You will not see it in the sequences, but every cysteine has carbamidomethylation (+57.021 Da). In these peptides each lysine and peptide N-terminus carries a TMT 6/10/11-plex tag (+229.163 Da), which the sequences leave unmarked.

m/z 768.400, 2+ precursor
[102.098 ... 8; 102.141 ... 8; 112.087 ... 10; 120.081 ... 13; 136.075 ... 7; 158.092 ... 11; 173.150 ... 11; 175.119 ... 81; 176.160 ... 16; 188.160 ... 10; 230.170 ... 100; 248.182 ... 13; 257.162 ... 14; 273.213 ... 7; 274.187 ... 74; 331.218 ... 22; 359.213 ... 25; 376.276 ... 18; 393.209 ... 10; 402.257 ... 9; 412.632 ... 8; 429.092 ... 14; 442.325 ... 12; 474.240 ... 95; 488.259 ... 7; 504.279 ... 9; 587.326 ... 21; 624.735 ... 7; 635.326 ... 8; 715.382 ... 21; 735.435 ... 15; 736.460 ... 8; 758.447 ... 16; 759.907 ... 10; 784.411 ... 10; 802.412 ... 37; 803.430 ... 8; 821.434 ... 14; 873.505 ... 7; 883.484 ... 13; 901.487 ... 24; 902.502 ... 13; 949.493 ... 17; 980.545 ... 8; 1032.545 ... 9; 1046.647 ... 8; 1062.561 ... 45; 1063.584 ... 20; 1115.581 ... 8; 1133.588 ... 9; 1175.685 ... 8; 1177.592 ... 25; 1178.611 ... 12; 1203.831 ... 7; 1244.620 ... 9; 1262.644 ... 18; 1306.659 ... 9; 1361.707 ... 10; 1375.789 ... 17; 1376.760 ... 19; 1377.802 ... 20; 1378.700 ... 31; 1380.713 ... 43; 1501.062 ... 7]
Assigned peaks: 112.087 = imm R-NH3, 158.092 = y1-NH3+, 175.119 = y1+, 230.170 = cleaved tag, 257.162 = y2-NH3+, 274.187 = y2+, 331.218 = a1+, 359.213 = b1+, 474.240 = b2+, 504.279 = y4+, 587.326 = b3+, 635.326 = y5+, 715.382 = b4+, 784.411 = b5-H2O+, 802.412 = b5+, 821.434 = y7+, 883.484 = b6-H2O+, 901.487 = b6+, 949.493 = y8+, 1062.561 = y9+, 1115.581 = b8-H2O+, 1133.588 = b8+, 1177.592 = y10+, 1244.620 = b9-H2O+, 1361.707 = b10+
Potential peptides:
  EDIQSVMTEVR [99%]
Modified residues: only the fixed ones
Theoretical neutral mass: 1534.7864 Da
Matched intensity: 59%
Backbone bonds with an ion: 10 of 10
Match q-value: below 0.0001
Measured neutral mass: 1534.785 Da
Order not fixed by the main ion series: none

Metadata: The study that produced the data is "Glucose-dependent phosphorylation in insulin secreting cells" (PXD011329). The sample comes from Rattus norvegicus. Experimental condition: strain: INS-1E; material: cell lysate; medium: Krebs-Ringer bicarbonate HEPES buffer; multiplexed conditions: high glucose 16.7 mM and low glucose 2.5 mM at 5, 30 and 60 min. Proteins were subjected to digestion with trypsin. Instrument used: LTQ Orbitrap Elite.